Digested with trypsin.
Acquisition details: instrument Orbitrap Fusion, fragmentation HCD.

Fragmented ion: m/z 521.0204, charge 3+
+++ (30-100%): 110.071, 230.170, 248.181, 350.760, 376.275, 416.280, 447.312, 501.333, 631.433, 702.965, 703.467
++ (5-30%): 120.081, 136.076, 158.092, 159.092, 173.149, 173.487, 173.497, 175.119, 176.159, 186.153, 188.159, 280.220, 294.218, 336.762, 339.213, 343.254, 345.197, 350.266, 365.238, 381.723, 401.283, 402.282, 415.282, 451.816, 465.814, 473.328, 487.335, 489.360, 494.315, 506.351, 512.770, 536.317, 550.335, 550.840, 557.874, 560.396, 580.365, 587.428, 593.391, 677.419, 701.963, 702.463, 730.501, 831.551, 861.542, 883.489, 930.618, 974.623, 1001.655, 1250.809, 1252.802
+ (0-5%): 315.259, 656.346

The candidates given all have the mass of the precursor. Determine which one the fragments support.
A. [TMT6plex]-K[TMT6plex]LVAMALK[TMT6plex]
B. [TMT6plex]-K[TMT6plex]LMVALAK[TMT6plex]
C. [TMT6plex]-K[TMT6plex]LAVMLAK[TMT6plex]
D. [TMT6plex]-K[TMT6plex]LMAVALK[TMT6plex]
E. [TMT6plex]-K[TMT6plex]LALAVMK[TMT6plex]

Chosen: B ([TMT6plex]-K[TMT6plex]LMVALAK[TMT6plex]). Matched b and y ion counts: 11 for A, 18 for B, 12 for C, 14 for D and 9 for E.

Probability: 0.99
Matched peaks:
- 376.28: y1
- 447.31: y2
- 560.40: y3
- 631.43: y4
- 730.50: y5
- 861.54: y6
- 974.62: y7
- 587.43: b1
- 294.22: b1^2
- 350.76: b2^2
- 831.55: b3
- 416.28: b3^2
- 930.62: b4
- 465.81: b4^2
- 1001.66: b5
- 501.33: b5^2
- 557.87: b6^2
- 593.39: b7^2
- 230.17: tag ion